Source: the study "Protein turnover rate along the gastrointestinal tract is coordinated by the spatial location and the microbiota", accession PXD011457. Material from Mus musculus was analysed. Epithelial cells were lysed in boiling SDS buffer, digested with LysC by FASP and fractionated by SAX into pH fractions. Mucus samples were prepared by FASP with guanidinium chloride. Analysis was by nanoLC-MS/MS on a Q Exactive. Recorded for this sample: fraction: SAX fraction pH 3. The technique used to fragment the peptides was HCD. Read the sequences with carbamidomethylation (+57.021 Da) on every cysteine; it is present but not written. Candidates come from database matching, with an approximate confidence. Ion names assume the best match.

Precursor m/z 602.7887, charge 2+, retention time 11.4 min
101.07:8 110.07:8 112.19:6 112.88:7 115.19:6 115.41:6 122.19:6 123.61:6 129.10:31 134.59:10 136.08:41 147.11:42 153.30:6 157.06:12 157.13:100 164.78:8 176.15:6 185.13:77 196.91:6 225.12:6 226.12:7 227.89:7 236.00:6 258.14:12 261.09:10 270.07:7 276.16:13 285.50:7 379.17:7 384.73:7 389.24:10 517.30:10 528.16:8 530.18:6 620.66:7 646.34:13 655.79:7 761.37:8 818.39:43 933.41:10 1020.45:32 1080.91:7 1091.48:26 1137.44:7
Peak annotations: 147.11 = y1, 276.16 = y2, 389.24 = y3, 517.30 = y4, 646.34 = y5, 761.37 = y6, 818.39 = y7, 933.41 = y8, 1020.45 = y9, 1091.48 = y10, 185.13 = b2, 129.10 = y1-18, 258.14 = y2-18, 157.13 = a2, 101.07 = immonium Q
Shortlist: {"IASN[Deamidated]GDEQLEK": "99%"}
Modified residues: deamidation on N4; Elemental formula: C49H81N13O22; Calculated mass: 1203.5619 Da; Error: +0.8 ppm; Backbone bonds with an ion: 10 of 10; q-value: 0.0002; Measured neutral mass: 1203.563 Da